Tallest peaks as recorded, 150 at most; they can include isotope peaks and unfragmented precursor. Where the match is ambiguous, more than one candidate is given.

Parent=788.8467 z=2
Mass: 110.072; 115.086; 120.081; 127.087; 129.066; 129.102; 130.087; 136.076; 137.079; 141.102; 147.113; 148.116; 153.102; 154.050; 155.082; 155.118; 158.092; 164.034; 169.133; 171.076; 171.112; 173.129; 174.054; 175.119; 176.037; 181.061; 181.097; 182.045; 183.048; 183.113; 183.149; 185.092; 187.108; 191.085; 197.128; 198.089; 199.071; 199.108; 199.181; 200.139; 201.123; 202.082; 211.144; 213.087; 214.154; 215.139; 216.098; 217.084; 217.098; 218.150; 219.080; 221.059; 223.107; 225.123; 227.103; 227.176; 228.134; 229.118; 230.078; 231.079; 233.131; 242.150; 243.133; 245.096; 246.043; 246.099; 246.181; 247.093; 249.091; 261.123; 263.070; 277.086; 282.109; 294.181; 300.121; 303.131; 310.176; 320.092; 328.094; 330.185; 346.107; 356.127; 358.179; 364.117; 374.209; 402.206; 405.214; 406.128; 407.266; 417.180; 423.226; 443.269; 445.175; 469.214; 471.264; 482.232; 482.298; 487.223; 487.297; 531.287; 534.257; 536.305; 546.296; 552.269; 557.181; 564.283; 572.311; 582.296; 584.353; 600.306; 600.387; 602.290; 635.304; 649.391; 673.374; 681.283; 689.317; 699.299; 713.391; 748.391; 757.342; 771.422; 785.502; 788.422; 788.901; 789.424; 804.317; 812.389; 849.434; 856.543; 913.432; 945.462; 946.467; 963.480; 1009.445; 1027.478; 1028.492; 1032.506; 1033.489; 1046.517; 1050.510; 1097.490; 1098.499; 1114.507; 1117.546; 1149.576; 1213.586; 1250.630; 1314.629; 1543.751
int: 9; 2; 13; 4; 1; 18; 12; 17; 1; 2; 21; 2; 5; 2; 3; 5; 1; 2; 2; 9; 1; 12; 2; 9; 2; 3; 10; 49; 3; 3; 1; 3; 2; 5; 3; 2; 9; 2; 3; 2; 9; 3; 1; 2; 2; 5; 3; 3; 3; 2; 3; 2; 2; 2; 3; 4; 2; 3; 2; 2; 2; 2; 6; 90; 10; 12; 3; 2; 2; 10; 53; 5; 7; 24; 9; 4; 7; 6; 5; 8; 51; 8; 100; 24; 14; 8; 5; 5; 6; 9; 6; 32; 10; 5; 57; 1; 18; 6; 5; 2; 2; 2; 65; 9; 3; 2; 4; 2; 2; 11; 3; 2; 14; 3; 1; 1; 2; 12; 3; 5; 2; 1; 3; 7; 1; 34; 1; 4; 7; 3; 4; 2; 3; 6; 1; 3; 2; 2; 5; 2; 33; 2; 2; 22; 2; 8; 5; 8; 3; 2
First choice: DM[Oxidation]TVSNTIM[Oxidation]EEFK [99%]
PTMs: oxidation on M2 and oxidation on M9 | Calculated mass: 1575.6797 Da | Intensity explained: 32% | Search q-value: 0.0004 | Observed mass: 1575.679 Da
Assigned peaks:
imm(F) 120.081
y1-H2O+ 129.102
y1-NH3+ 130.087
y1+ 147.113
y1+ iso1 148.116
b2-CH4SO+ 199.071
b2+ 263.070
y2+ 294.181
b3-CH4SO+ 300.121
int(SNT) 303.131
b3-H2O+ 346.107
b3+ 364.117
y3-H2O+ 405.214
int(M[Oxidation]EE) 406.128
y3+ 423.226
b4-H2O+ 445.175
y4-H2O+ 534.257
y4+ 552.269
y5-CH4SO+ 635.304
y5-H2O+ 681.283
y5+ 699.299
y6-CH4SO+ 748.391
y6+ 812.389
y7-CH4SO+ 849.434
y7+ 913.432
y8-CH4SO+ 963.480
y8+ 1027.478
y9-CH4SO+ 1050.510
y9-NH3+ 1097.490
y9-NH3+ iso1 1098.499
y9+ 1114.507
y10-CH4SO+ 1149.576
y10+ 1213.586
y11-CH4SO+ 1250.630
y11+ 1314.629

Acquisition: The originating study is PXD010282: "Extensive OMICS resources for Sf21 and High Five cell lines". Organisms in this study: Spodoptera frugiperda and Trichoplusia ni. Recorded for this sample: strain: Sf21; material: cells; extract: tryptic peptides, high pH reversed-phase prefractionated; method: MaxQuant Andromeda peak list, HCD FTMS. Enzyme used for proteolysis: trypsin. Multiply charged fragments may be listed at their singly charged m/z, since the data were charge-deconvoluted.